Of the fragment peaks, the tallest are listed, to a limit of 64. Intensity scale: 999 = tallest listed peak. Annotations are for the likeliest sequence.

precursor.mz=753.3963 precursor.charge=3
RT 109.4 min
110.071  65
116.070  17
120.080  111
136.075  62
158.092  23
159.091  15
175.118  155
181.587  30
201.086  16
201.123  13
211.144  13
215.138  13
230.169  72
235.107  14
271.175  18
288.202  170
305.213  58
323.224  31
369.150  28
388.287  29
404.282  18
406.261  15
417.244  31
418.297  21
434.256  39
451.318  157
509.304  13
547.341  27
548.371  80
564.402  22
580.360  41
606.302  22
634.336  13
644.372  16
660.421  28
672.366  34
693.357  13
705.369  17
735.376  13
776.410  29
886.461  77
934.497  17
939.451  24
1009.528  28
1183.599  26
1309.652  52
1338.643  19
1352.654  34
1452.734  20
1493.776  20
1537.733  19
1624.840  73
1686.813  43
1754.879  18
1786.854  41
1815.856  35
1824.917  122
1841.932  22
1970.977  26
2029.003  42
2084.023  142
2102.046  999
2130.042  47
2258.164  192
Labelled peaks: no assignments
Sequences that fit: no peptide assigned
Measured neutral mass: 2257.167 Da

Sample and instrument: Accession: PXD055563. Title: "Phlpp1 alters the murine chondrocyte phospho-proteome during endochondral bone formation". Origin (species): Mus musculus. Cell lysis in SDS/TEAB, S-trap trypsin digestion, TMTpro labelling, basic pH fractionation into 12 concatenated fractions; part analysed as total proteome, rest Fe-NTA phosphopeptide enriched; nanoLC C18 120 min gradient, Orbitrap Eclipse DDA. Recorded for this sample: material: chondrocytes; extract: total protein (unenriched); fraction: 12. Digested with trypsin.